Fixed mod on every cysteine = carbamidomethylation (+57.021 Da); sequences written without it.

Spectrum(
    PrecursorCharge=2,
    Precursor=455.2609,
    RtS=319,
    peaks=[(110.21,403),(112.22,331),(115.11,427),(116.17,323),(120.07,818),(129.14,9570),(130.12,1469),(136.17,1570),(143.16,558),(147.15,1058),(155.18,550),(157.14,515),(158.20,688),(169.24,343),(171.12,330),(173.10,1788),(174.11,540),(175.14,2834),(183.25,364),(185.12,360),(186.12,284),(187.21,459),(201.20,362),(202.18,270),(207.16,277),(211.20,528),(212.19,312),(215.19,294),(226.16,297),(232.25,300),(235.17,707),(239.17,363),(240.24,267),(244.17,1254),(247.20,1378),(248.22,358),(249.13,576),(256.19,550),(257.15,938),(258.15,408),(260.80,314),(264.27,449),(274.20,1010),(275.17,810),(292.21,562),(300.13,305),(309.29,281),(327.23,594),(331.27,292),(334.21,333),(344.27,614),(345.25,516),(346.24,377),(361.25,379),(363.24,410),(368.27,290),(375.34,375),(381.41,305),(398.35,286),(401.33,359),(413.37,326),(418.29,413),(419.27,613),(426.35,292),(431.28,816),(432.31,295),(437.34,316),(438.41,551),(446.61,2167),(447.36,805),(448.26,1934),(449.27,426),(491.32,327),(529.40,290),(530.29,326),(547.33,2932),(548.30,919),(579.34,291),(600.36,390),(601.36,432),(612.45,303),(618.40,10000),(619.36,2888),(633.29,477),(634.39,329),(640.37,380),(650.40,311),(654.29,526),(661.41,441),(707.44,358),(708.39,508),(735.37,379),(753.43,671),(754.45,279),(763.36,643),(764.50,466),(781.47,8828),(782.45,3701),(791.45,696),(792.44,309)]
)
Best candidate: KYAVSSVR (prob. 0.99)
Modified residues: none | Formula: C40H68N12O12 | Precursor mass error: -0.8 ppm | Matched intensity: 47% | Bond coverage: 6 of 7 | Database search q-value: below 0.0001 | Protein match: N-acetyl-alpha-D-glucosaminyl-diphospho-ditrans,octacis-undecaprenol 4-epimerase (gnu, Q8X7P7) | Measured neutral mass: 908.507 Da | Stretches of unproven order: S6-V7
Peak annotations: 175.14 y1, 361.25 y3, 448.26 y4, 547.33 y5, 618.40 y6, 781.47 y7, 292.21 b2, 363.24 b3, 735.37 b7, 157.14 y1-18, 256.19 y2-18, 257.15 y2-17, 431.28 y4-17, 530.29 y5-17, 600.36 y6-18, 601.36 y6-17, 264.27 a2, 274.20 y2 or b2-18, 446.61 parent-18^2, 136.17 imm(Y), 432.31 y4-17+i, 449.27 y4+i, 548.30 y5+i, 782.45 y7+i

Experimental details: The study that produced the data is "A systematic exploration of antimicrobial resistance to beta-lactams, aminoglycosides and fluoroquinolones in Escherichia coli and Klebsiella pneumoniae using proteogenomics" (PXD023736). Sample source (organism): Escherichia coli. Experimental condition: material: cell pellet; medium: Mueller-Hinton II broth; time: overnight culture. The enzyme used for digestion was trypsin. Precursors were fragmented using HCD; instrument: Orbitrap Fusion Lumos. Fragments were measured at unit resolution, so match them within 0.5 m/z.